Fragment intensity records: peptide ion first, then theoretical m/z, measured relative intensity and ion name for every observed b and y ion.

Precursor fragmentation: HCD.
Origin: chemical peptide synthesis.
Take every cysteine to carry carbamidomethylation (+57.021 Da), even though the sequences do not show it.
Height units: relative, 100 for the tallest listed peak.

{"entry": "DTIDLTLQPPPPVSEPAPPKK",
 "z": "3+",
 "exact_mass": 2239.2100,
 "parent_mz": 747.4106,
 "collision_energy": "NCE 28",
 "ms2": [[147.113, 2, "y1"], [217.082, 8, "b2"], [330.166, 7, "b3"], [445.193, 13, "b4"], [469.313, 6, "y4"], [525.303, 2, "y10++"], [558.277, 5, "b5"], [573.830, 16, "y11++"], [622.356, 18, "y12++"], [637.403, 4, "y6"], [659.325, 5, "b6"], [670.882, 100, "y13++"], [734.912, 2, "y14++"], [772.409, 2, "b7"], [791.454, 1, "y15++"], [841.977, 4, "y16++"], [853.478, 3, "y8"], [898.519, 1, "y17++"], [900.467, 2, "b8"], [956.033, 2, "y18++"], [1049.599, 3, "y10"], [1146.652, 5, "y11"], [1243.704, 4, "y12"], [1340.757, 6, "y13"]]}

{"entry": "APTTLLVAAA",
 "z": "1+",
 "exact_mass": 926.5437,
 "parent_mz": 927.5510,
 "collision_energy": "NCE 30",
 "ms2": [[161.092, 2, "y2"], [169.097, 9, "b2"], [232.129, 4, "y3"], [270.145, 11, "b3"], [331.198, 3, "y4"], [371.193, 25, "b4"], [484.277, 74, "b5"], [597.361, 100, "b6"], [696.429, 50, "b7"], [767.466, 27, "b8"], [838.503, 9, "b9"]]}

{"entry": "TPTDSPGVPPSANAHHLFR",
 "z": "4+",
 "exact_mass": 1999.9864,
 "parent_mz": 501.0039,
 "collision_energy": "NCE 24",
 "ms2": [[286.669, 2, "y4++"], [355.198, 1, "y5++"], [383.869, 2, "y10+++"], [416.220, 100, "y11+++"], [435.271, 1, "y3"], [502.214, 3, "b5"], [526.773, 3, "y9++"], [572.330, 2, "y4"], [575.299, 32, "y10++"], [623.826, 53, "y11++"], [656.289, 20, "b7"], [755.357, 16, "b8"]]}

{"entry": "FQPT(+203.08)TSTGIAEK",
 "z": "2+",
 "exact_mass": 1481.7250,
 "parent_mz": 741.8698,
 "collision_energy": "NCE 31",
 "ms2": [[147.113, 5, "y1"], [276.134, 100, "b2"], [347.193, 5, "y3"], [517.298, 13, "y5"], [604.306, 4, "y10++"], [618.346, 12, "y6"], [705.378, 15, "y7"], [806.425, 21, "y8"], [1207.584, 44, "b10"]]}

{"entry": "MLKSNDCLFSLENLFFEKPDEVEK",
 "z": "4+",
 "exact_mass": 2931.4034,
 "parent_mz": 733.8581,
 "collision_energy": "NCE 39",
 "ms2": [[147.113, 26, "y1"], [245.132, 16, "b2"], [276.155, 20, "y2"], [345.168, 6, "b6++"], [373.227, 4, "b3"], [422.724, 4, "y7++"], [425.183, 5, "b7++"], [460.259, 4, "b4"], [504.266, 21, "y4"], [560.780, 6, "y9++"], [574.302, 3, "b5"], [619.293, 6, "y5"], [634.314, 12, "y10++"], [689.329, 23, "b6"], [690.856, 4, "y11++"], [716.346, 100, "y6"], [747.877, 6, "y12++"], [812.399, 7, "y13++"], [844.441, 33, "y7"], [849.359, 27, "b7"], [912.457, 5, "y15++"], [962.443, 16, "b8"], [973.484, 19, "y8"], [985.991, 2, "y16++"], [1120.552, 37, "y9"], [1122.548, 8, "y18++"], [1267.620, 30, "y10"], [1380.705, 4, "y11"], [1494.747, 5, "y12"], [1623.790, 2, "y13"]]}